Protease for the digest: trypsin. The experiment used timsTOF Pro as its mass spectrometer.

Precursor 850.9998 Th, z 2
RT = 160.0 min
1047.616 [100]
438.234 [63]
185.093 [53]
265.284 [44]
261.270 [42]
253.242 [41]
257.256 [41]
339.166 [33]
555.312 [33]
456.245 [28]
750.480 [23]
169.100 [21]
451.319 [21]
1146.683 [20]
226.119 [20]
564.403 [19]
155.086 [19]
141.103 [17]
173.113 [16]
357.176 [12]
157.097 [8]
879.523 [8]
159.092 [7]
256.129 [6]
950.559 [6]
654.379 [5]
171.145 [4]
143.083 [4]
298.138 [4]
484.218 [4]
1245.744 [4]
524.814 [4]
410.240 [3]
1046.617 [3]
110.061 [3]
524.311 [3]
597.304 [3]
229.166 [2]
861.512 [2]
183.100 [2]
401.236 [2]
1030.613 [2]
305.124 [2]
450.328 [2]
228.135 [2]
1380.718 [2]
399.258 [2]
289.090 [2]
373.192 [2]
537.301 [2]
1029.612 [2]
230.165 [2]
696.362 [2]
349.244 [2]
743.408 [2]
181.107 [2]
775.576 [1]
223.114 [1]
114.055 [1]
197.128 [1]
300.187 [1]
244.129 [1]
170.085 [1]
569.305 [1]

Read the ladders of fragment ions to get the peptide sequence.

The precursor's neutral mass is 1699.985 Da, given m/z 850.9998 and charge 2+.

y series | from C-terminus | start H2O + H+ (19.018):
y1 451.319: +432.301 = K(+304.21)
y2 564.403: +113.084 = L/I
y3 750.480: +186.077 = W
y4 879.523: +129.043 = E
y5 950.559: +71.036 = A
y6 1047.616: +97.057 = P
y7 1146.683: +99.067 = V
y8 1245.744: +99.061 = V
Subtract the last y ion from the whole peptide (MH+): 455.25 = residues not identified by this step

The b ions, taken from the N-terminus, build up from a proton (1.007):
b1 114.055: +113.048 = A with the terminal +42.01
b2 185.093: +71.038 = A
b3 256.129: +71.036 = A
b4 357.176: +101.047 = T
b5 456.245: +99.069 = V
b6 555.312: +99.067 = V
b7 654.379: +99.067 = V

We match the spectrum to [+42.0106]-AAATVVVPAEWIK[+304.2071], calculated mass 1699.983 Da. Telling L from I takes more than these masses.

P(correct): 99%
Peak identities: 114.055: b1, 143.083: AA internal, 157.097: a2, 159.092: W immonium, 185.093: b2, 197.128: VP internal, 226.119: AAT-H2O internal, 228.135: a3, 244.129: AAT internal, 256.129: b3, 298.138: PAE internal, 339.166: b4-H2O, 357.176: b4, 399.258: TVVV internal, 438.234: b5-H2O, 451.319: y1, 456.245: b5, 484.218: PAEW internal, 524.311: y6++, 537.301: b6-H2O, 555.312: b6, 564.403: y2, 597.304: PAEWI internal, 654.379: b7, 750.480: y3, 861.512: y4-H2O, 879.523: y4, 950.559: y5, 1029.612: y6-H2O, 1030.613: y6-H2O M+1, 1047.616: y6, 1146.683: y7, 1245.744: y8